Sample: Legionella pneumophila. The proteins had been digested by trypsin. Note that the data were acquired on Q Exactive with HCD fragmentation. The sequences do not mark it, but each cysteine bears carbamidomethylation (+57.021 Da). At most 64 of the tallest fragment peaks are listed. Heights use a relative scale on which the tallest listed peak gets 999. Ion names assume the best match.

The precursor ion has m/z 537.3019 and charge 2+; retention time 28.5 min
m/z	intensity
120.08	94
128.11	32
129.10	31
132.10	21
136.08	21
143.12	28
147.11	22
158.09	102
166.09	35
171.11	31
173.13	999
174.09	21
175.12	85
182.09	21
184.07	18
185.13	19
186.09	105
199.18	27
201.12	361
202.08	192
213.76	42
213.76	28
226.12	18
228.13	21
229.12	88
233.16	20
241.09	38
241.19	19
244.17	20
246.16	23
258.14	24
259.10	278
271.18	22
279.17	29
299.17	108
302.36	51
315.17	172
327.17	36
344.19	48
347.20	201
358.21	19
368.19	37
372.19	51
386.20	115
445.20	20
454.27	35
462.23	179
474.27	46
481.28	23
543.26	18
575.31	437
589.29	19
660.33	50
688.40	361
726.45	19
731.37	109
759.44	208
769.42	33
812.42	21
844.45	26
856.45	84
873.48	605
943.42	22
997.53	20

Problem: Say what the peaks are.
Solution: 173.13 (a2), 873.48 (y8), 575.31 (y5), 688.40 (y6), 201.12 (b2), 759.44 (y7), 347.20 (y3), 462.23 (y4), 315.17 (b3), 386.20 (b4), 299.17 (internal-INA), 186.09 (internal-NA), 158.09 (y1-NH3), 229.12 (internal-ID), 175.12 (y1), 856.45 (y8-NH3), 368.19 (b4-H2O), 246.16 (y2), 481.28 (b5-H2O), 228.13 (internal-IN), 445.20 (y4-NH3), 358.21 (a4), 185.13 (internal-AL)

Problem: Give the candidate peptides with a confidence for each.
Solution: SINALIDTAR
Match probability: 99%